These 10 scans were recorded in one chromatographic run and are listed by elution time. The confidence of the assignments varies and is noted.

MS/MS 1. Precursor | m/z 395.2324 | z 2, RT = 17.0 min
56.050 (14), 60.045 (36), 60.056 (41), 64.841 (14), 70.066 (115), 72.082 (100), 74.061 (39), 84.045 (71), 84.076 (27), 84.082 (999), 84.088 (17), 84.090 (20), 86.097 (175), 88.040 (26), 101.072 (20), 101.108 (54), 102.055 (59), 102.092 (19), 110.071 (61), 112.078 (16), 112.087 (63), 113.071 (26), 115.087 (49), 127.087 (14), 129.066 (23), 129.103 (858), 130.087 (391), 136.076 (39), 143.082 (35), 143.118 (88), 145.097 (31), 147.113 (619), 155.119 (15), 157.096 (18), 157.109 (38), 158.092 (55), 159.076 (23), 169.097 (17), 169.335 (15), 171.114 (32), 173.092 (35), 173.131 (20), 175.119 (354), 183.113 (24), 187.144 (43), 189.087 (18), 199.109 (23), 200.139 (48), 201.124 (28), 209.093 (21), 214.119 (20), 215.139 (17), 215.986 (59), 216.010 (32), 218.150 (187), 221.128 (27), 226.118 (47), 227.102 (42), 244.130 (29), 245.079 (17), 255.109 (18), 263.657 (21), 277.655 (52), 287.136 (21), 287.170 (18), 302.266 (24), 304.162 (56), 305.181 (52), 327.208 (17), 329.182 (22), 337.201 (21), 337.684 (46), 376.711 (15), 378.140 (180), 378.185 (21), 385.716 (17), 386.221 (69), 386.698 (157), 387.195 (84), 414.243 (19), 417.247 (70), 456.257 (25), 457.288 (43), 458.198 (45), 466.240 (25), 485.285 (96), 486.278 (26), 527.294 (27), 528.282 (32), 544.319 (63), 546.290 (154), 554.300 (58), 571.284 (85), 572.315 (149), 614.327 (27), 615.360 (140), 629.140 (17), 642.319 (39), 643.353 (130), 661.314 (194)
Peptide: RGISASAK
Certainty: 98%
Theoretical neutral mass: 788.4505 Da | Share of listed intensity explained: 55% | Bond coverage: 4 of 7
Fragment assignments: {"147.113": "y1", "218.150": "y2", "305.181": "y3", "414.243": "b4", "485.285": "b5", "572.315": "b6", "643.353": "b7", "129.103": "y1-H2O", "130.087": "y1-NH3", "200.139": "y2-H2O", "201.124": "y2-NH3", "287.170": "y3-H2O", "554.300": "b6-H2O", "277.655": "b6-H2O^2", "457.288": "a5", "544.319": "a6", "615.360": "a7", "329.182": "internal GISA", "60.045": "S immonium", "84.082": "K-NH3 immonium", "86.097": "L/I immonium", "101.108": "K immonium", "112.087": "R-NH3 immonium"}

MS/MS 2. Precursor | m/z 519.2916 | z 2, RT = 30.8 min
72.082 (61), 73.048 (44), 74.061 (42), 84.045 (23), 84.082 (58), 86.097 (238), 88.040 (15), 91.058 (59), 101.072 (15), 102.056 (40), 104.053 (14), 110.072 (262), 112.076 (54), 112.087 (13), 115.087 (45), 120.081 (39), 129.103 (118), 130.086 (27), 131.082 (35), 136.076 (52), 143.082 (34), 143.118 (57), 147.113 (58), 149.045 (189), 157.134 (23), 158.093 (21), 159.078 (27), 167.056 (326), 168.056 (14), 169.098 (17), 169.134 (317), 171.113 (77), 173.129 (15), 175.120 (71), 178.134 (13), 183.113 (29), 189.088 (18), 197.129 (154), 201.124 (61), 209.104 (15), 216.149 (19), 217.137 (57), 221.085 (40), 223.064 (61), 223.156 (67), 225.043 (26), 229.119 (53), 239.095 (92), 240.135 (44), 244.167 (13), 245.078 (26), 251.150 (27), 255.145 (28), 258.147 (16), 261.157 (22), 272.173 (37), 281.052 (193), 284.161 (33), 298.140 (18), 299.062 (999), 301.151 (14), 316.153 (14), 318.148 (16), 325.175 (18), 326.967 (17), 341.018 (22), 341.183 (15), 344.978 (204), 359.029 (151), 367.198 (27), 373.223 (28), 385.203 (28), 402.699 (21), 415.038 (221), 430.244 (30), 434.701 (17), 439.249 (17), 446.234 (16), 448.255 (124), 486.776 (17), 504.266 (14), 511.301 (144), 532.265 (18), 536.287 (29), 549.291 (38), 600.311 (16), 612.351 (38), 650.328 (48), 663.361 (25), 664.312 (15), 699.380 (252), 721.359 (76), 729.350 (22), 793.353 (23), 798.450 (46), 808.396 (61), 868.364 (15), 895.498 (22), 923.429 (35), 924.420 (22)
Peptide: AAPVSTPAAPR
Certainty: 99%
Theoretical neutral mass: 1036.5665 Da | Share of listed intensity explained: 16% | Bond coverage: 7 of 10 | Termini: one end was not made by the enzyme
Fragment assignments: {"175.120": "y1", "272.173": "y2", "511.301": "y5", "612.351": "y6", "699.380": "y7", "798.450": "y8", "895.498": "y9", "448.255": "y9^2", "143.082": "b2", "240.135": "b3", "158.093": "y1-NH3", "255.145": "y2-NH3", "439.249": "y9-H2O^2", "115.087": "a2", "72.082": "V immonium", "74.061": "T immonium", "112.087": "R-NH3 immonium"}

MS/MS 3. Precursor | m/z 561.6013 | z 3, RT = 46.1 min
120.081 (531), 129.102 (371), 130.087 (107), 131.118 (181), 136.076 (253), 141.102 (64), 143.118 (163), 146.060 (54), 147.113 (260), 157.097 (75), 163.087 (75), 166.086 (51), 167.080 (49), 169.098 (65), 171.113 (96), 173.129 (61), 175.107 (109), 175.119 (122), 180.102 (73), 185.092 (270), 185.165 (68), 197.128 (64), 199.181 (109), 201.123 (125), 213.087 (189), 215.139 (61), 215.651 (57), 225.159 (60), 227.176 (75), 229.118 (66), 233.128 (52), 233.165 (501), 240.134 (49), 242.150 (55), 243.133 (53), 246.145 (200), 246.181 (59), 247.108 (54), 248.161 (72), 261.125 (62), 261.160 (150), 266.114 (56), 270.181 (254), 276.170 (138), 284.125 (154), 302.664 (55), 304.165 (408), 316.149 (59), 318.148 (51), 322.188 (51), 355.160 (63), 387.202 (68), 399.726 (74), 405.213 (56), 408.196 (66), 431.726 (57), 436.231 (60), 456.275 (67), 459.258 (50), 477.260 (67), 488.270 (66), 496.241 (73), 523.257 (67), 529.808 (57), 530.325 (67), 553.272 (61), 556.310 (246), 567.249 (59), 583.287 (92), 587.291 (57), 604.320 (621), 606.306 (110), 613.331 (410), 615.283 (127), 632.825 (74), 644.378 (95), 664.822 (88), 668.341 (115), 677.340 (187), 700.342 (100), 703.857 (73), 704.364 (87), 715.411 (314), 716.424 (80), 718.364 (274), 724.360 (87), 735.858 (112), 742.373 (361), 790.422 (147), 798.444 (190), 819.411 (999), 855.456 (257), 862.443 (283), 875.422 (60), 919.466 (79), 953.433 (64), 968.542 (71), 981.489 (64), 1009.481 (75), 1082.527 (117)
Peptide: DPAAVM(+15.99)YELAEC(+57.02)R(+14.02)K
Certainty: 85%
Theoretical neutral mass: 1681.7804 Da | Share of listed intensity explained: 25% | Bond coverage: 12 of 13
Fragment assignments: {"147.113": "y1", "477.260": "y3", "606.306": "y4", "677.340": "y5", "790.422": "y6", "919.466": "y7", "1082.527": "y8", "615.283": "y9^2", "664.822": "y10^2", "700.342": "y11^2", "735.858": "y12^2", "523.257": "y13^3", "213.087": "b2", "284.125": "b3", "355.160": "b4", "129.102": "y1-H2O", "130.087": "y1-NH3", "387.202": "y6-NH3^2", "583.287": "y9-CH4SO^2", "632.825": "y10-CH4SO^2", "668.341": "y11-CH4SO^2", "703.857": "y12-CH4SO^2", "266.114": "b3-H2O", "185.092": "a2", "136.076": "Y immonium", "704.364": "y12-CH4SO^2 M+1"}

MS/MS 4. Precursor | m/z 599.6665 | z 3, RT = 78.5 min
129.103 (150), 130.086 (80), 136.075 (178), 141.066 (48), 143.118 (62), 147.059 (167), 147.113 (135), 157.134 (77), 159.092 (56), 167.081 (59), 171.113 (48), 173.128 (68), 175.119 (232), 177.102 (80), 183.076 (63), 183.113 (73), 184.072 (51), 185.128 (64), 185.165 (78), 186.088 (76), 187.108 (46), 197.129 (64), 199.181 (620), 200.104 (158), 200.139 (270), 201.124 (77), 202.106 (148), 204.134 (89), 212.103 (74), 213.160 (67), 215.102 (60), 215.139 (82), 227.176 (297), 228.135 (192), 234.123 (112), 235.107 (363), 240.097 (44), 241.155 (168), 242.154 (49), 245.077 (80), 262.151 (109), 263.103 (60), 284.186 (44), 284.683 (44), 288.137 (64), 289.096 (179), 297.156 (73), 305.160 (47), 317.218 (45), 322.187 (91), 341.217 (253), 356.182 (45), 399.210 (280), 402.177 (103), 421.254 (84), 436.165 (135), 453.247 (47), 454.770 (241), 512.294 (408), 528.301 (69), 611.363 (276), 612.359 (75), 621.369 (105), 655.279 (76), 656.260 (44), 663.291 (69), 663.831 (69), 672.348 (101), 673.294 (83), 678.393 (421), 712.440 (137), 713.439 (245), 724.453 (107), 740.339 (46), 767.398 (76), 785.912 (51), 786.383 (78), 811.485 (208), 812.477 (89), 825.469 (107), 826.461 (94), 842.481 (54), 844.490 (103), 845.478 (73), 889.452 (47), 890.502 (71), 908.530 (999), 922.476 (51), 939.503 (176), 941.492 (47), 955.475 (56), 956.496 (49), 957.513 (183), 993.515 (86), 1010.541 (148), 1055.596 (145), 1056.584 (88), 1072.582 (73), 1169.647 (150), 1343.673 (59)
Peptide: LLNLC(+71.04)NFPSLVIHSR
Certainty: 90%
Theoretical neutral mass: 1795.9767 Da | Share of listed intensity explained: 40% | Bond coverage: 13 of 14
Fragment assignments: {"175.119": "y1", "262.151": "y2", "399.210": "y3", "512.294": "y4", "611.363": "y5", "724.453": "y6", "811.485": "y7", "908.530": "y8", "454.770": "y8^2", "1055.596": "y9", "528.301": "y9^2", "1169.647": "y10", "1343.673": "y11", "672.348": "y11^2", "785.912": "y13^2", "227.176": "b2", "341.217": "b3", "889.452": "b7", "663.831": "y11-NH3^2", "199.181": "a2", "402.177": "internal NLC(+71.04)", "436.165": "internal C(+71.04)NF"}

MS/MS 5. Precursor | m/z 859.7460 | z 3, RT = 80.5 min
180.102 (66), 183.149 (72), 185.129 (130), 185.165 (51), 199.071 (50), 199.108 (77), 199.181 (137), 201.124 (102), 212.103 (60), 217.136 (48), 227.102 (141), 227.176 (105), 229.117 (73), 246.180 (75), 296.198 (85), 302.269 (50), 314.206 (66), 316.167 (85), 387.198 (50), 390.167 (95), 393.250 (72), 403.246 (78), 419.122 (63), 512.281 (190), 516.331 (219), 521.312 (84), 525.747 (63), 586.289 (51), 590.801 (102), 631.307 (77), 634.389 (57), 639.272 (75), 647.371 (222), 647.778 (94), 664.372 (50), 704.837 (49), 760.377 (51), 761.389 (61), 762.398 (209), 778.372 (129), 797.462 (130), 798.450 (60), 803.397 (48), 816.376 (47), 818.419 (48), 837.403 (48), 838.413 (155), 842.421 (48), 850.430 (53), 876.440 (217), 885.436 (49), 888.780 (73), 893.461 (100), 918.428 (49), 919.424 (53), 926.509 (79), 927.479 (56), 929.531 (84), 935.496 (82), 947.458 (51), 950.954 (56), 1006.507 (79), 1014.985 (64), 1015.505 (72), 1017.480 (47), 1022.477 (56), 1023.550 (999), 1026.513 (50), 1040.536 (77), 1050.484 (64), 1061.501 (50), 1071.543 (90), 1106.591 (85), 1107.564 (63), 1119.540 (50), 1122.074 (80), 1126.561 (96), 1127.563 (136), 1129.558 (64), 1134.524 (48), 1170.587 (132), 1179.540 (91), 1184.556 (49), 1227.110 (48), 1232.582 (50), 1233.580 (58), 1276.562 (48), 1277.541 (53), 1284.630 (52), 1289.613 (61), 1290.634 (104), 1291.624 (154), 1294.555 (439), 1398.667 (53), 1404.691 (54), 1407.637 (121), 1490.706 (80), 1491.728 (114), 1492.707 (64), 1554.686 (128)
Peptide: RVFIMDNC(+71.04)EDLM(+15.99)PEYLQFVK
Certainty: 75%
Fragment assignments: {"246.180": "y2", "393.250": "y3", "521.312": "y4", "634.389": "y5", "797.462": "y6", "926.509": "y7", "1023.550": "y8", "512.281": "y8^2", "1170.587": "y9", "403.246": "b3", "516.331": "b4", "647.371": "b5", "762.398": "b6", "876.440": "b7", "1050.484": "b8", "525.747": "b8^2", "1179.540": "b9", "1294.555": "b10", "647.778": "b10^2", "1407.637": "b11", "1554.686": "b12", "1006.507": "y8-NH3", "1106.591": "y9-CH4SO", "1276.562": "b10-H2O", "1277.541": "b10-NH3", "639.272": "b10-NH3^2", "838.413": "prec-CH4SO^3", "199.108": "internal PE-CO", "201.124": "internal DL-CO", "227.102": "internal PE", "229.117": "internal DL", "390.167": "internal PEY", "419.122": "internal C(+71.04)ED", "631.307": "internal PEYLQ"}

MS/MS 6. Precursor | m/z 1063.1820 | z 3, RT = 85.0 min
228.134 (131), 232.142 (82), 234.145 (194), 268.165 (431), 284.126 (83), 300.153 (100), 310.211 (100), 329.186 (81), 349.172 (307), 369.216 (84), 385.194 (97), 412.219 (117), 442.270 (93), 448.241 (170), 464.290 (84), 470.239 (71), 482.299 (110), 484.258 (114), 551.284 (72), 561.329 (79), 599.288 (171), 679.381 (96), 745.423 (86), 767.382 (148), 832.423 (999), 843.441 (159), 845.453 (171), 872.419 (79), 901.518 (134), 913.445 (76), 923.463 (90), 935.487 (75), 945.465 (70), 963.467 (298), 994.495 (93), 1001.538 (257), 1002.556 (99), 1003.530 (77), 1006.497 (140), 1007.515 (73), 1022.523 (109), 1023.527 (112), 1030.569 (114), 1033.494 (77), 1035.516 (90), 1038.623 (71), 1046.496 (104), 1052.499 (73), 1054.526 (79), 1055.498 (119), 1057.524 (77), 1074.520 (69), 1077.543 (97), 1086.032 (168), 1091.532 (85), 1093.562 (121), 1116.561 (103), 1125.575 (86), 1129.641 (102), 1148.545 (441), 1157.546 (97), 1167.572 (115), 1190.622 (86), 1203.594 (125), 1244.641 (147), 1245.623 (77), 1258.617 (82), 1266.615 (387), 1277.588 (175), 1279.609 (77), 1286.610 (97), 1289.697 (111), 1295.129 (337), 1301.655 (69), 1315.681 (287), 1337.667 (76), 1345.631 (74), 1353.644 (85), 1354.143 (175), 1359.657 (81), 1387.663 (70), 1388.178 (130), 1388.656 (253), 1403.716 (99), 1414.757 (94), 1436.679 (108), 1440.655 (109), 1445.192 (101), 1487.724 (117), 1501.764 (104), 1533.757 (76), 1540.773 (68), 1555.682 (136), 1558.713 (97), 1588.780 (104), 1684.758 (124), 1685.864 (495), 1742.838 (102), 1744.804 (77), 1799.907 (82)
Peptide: LTPVAPDAKPDWLVEDYEGQMPC(+71.04)LVDSK
Certainty: 40%
Fragment assignments: {"234.145": "y2", "349.172": "y3", "448.241": "y4", "561.329": "y5", "832.423": "y7", "963.467": "y8", "1091.532": "y9", "1148.545": "y10", "1277.588": "y11", "1440.655": "y12", "1555.682": "y13", "1353.644": "y23^2", "482.299": "b5", "945.465": "y8-H2O", "464.290": "b5-H2O", "1057.524": "prec-NH3^3", "268.165": "internal PVA", "284.126": "internal APD", "369.216": "internal TPVA", "385.194": "internal PC(+71.04)L", "412.219": "internal PDAK", "484.258": "internal PC(+71.04)LV", "551.284": "internal PVAPDA", "599.288": "internal PC(+71.04)LVD", "1354.143": "y23^2 M+1"}

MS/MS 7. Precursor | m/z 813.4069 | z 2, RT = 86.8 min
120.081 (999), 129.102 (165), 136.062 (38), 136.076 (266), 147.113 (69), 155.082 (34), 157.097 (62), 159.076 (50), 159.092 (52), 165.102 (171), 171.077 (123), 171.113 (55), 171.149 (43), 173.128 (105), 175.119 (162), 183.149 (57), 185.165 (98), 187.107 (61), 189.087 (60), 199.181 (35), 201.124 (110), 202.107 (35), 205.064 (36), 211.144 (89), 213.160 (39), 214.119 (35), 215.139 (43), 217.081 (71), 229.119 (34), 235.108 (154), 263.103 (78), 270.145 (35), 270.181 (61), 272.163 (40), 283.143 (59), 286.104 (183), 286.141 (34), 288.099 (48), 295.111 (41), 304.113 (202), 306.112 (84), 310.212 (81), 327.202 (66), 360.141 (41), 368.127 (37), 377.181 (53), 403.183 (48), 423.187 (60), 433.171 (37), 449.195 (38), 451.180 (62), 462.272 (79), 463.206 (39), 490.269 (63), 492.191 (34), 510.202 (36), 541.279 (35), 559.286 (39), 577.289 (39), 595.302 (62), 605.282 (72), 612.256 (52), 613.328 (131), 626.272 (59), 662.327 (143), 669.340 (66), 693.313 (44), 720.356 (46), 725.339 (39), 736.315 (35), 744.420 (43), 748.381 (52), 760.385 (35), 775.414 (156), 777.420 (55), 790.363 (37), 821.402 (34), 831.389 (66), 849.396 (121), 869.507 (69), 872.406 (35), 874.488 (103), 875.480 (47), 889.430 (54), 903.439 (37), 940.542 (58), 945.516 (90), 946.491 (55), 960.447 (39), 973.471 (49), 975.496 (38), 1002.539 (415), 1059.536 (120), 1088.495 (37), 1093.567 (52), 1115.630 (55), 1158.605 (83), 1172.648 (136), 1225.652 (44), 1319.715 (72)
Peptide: GTM(+15.99)FGIGAVLGGMIER with an M+1 precursor
Certainty: 90%
Theoretical neutral mass: 1623.8113 Da | Share of listed intensity explained: 36% | Bond coverage: 10 of 15
Fragment assignments: {"175.119": "y1", "662.327": "y6", "775.414": "y7", "874.488": "y8", "945.516": "y9", "1002.539": "y10", "1115.630": "y11", "1172.648": "y12", "1319.715": "y13", "159.076": "b2", "306.112": "b3", "510.202": "b5", "288.099": "b3-H2O", "492.191": "b5-H2O", "559.286": "b6-CH4SO", "605.282": "b6-H2O", "1059.536": "b12-H2O", "270.181": "internal VLG", "327.202": "internal VLGG", "120.081": "F immonium"}

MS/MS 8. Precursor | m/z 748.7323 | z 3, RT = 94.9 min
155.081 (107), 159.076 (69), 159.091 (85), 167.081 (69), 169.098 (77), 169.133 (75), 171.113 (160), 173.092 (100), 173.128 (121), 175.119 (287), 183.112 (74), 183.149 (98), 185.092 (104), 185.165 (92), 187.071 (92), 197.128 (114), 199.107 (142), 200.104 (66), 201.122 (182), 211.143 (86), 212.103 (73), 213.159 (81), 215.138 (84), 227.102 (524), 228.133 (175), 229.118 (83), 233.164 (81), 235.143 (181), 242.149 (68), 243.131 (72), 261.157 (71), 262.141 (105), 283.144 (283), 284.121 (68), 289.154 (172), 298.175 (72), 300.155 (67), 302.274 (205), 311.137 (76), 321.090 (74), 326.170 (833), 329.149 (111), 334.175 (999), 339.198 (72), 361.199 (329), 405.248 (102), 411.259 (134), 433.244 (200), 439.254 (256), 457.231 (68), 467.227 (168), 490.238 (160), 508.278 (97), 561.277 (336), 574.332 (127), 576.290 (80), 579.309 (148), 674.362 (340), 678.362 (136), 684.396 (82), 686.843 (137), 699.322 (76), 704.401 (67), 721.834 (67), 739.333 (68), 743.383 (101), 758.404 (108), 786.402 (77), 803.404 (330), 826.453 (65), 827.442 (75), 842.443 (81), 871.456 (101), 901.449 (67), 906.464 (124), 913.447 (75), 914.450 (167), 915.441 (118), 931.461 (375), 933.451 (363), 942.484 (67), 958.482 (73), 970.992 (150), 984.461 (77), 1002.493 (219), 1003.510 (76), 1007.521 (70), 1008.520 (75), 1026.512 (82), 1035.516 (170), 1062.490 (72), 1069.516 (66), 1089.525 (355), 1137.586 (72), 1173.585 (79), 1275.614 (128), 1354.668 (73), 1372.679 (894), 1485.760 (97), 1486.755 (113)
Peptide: GLYVPEVLPSVSAQELAEWR with an M+1 precursor
Certainty: 99%
Theoretical neutral mass: 2242.1634 Da | Share of listed intensity explained: 49% | Bond coverage: 15 of 19
Fragment assignments: {"175.119": "y1", "361.199": "y2", "490.238": "y3", "561.277": "y4", "674.362": "y5", "803.404": "y6", "931.461": "y7", "1002.493": "y8", "1089.525": "y9", "1275.614": "y11", "1372.679": "y12", "686.843": "y12^2", "1485.760": "y13", "743.383": "y13^2", "171.113": "b2", "334.175": "b3", "433.244": "b4", "758.404": "b7", "913.447": "y7-H2O", "457.231": "y7-H2O^2", "1354.668": "y12-H2O", "405.248": "a4", "298.175": "internal LPS", "326.170": "internal VPE", "439.254": "internal PEVL", "159.091": "W immonium", "914.450": "y7-H2O M+1", "1486.755": "y13 M+1"}

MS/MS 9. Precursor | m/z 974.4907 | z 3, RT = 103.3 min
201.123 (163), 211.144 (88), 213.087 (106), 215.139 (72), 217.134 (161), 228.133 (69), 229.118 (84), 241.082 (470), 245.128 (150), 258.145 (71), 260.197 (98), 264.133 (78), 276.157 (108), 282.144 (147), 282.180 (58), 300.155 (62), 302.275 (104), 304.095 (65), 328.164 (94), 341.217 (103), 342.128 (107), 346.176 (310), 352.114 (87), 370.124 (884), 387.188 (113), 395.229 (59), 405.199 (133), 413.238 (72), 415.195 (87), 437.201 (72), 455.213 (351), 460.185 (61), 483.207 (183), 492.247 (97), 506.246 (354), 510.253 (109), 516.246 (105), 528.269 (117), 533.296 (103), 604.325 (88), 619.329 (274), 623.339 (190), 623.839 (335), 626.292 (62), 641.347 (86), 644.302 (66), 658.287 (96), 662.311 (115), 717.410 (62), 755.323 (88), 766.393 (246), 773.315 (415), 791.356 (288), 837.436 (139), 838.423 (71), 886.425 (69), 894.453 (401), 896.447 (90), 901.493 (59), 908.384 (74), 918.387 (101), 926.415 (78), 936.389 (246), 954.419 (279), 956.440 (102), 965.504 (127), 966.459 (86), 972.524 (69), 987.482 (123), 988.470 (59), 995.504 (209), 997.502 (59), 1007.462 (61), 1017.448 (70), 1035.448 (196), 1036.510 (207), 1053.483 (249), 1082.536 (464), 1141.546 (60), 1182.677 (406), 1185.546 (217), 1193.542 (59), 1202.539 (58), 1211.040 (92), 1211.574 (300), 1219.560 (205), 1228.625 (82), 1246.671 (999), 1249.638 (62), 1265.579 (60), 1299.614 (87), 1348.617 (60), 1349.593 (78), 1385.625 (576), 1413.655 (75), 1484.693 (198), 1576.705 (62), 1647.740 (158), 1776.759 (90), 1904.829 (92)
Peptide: DIPTTLPSE(+14.02)C(+57.02)GIDYVPLATM(+15.99)LATGDLK
Certainty: 35%
Fragment assignments: {"260.197": "y2", "533.296": "y5", "604.325": "y6", "717.410": "y7", "965.504": "y9", "1246.671": "y12", "623.839": "y12^2", "229.118": "b2", "528.269": "b5", "641.347": "b6", "1185.546": "b11", "1413.655": "b13", "1576.705": "b14", "258.145": "y5-H2O^2", "901.493": "y9-CH4SO", "1182.677": "y12-CH4SO", "510.253": "b5-H2O", "623.339": "b6-H2O", "201.123": "a2"}

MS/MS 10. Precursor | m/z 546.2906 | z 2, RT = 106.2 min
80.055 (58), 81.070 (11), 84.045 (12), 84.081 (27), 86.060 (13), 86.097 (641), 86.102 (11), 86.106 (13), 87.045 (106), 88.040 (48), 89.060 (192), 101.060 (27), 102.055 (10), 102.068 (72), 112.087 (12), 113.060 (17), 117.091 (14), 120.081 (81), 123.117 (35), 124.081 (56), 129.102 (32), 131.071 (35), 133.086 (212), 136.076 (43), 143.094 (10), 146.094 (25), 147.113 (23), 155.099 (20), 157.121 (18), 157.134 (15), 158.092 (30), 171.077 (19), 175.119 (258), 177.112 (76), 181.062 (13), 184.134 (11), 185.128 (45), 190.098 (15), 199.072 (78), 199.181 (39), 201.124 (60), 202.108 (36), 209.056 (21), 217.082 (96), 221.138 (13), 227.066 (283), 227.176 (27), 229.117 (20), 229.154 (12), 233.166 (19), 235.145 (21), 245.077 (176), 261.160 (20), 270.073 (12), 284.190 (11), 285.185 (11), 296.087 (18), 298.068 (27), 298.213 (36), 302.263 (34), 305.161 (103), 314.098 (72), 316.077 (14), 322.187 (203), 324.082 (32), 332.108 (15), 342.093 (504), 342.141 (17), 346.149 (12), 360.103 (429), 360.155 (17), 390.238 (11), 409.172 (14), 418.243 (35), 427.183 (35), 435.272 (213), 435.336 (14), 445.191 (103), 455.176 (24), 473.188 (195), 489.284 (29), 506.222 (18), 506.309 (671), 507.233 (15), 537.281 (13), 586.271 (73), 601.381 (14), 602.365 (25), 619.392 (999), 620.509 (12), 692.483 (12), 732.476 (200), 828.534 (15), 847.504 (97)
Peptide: (+27.99)-DTDILALFR
Certainty: 90%
Theoretical neutral mass: 1090.5659 Da | Share of listed intensity explained: 76% | Bond coverage: 7 of 8
Fragment assignments: {"175.119": "y1", "322.187": "y2", "435.272": "y3", "506.309": "y4", "619.392": "y5", "732.476": "y6", "847.504": "y7", "245.077": "b2", "360.103": "b3", "473.188": "b4", "586.271": "b5", "158.092": "y1-NH3", "305.161": "y2-NH3", "418.243": "y3-NH3", "489.284": "y4-NH3", "602.365": "y5-NH3", "227.066": "b2-H2O", "342.093": "b3-H2O", "455.176": "b4-H2O", "217.082": "a2", "332.108": "a3", "445.191": "a4", "537.281": "prec-H2O^2", "157.134": "internal LA-CO", "185.128": "internal LA", "199.181": "internal IL-CO", "201.124": "internal DI-CO", "227.176": "internal IL", "229.117": "internal DI", "233.166": "internal LF-CO", "261.160": "internal LF", "298.213": "internal ILA", "86.097": "L/I immonium", "88.040": "D immonium", "112.087": "R-NH3 immonium", "120.081": "F immonium"}

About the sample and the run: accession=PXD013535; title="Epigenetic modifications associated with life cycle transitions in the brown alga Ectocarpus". Sample source (organism): Ectocarpus siliculosus. Cleavage enzyme: trypsin. Note that the data were acquired on Q Exactive HF-X with HCD fragmentation.